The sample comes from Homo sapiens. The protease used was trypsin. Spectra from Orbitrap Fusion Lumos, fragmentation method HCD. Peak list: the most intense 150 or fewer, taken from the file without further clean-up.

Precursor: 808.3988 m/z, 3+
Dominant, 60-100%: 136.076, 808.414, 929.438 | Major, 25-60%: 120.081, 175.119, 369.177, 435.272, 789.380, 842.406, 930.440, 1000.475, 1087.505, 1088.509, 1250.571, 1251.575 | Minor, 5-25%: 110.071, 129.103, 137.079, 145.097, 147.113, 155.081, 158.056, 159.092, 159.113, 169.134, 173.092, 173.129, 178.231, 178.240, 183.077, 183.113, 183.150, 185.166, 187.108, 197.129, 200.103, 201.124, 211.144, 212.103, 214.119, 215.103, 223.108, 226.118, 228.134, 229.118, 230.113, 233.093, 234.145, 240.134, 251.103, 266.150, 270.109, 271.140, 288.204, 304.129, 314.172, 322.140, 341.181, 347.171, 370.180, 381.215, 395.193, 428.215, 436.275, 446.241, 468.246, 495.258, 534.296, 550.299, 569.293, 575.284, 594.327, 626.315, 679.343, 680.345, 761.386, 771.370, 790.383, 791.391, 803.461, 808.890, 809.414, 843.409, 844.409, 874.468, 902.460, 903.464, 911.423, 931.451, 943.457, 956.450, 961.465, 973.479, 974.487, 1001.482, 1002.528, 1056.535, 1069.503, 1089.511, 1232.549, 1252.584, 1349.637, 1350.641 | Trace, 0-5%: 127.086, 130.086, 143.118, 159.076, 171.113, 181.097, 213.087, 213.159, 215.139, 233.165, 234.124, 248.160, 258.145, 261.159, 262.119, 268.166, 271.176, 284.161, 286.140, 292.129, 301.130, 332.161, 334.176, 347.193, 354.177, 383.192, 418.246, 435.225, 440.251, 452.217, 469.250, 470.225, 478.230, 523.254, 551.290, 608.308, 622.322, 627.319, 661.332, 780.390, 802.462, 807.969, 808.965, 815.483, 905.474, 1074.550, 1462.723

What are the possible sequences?
ATPGDVVTGYLVYSASYEDFIR
Est. probability: 0.98

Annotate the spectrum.
imm. F: 120.081
imm. Y: 136.076
imm. Y isotope: 137.079
a2: 145.097
b2-H2O: 155.081
internal TG: 159.076
b2: 173.092
internal VT-CO: 173.129
y1: 175.119
internal VT-H2O: 183.113
internal LV-CO: 185.166
internal DV-CO: 187.108
internal VT: 201.124
internal LV: 213.159
internal DV: 215.103
internal YS-CO: 223.108
internal YS-H2O: 233.093
internal FI-CO: 233.165
internal VTG-H2O: 240.134
internal YS: 251.103
internal VTG: 258.145
internal FI: 261.159
internal PGD: 270.109
y2-NH3: 271.176
y2: 288.204
internal TGY-H2O: 304.129
internal DVV: 314.172
internal TGY: 322.140
internal GYL: 334.176
internal PGDV: 369.177
internal PGDV isotope: 370.180
y3-NH3: 418.246
internal TGYL: 435.225
y3: 435.272
y3 isotope: 436.275
internal PGDVV: 468.246
internal PGDVV isotope: 469.250
b6-H2O: 523.254
y4: 550.299
internal PGDVVT: 569.293
b7-H2O: 622.322
y5-H2O: 661.332
y5: 679.343
y5 isotope: 680.345
b9-H2O: 780.390
y6: 842.406
y6 isotope: 843.409
y6 2nd isotope: 844.409
y7-H2O: 911.423
y7: 929.438
y7 isotope: 930.440
y7 2nd isotope: 931.451
b10-H2O: 943.457
b10: 961.465
y8: 1000.475
y8 isotope: 1001.482
b11-H2O: 1056.535
y9-H2O: 1069.503
b11: 1074.550
y9: 1087.505
y9 isotope: 1088.509
y9 2nd isotope: 1089.511
y10-H2O: 1232.549
y10: 1250.571
y10 isotope: 1251.575
y10 2nd isotope: 1252.584
y11: 1349.637
y11 isotope: 1350.641
y12: 1462.723

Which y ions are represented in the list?
y1, y2, y3, y4, y5, y6, y7, y8, y9, y10, y11 and y12.

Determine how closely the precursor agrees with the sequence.
Calc. m/z 808.3970, error +2.2 ppm.

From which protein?
Fibronectin type III domain-containing protein 1 (FNDC1, Q4ZHG4), residues 1681 to 1702.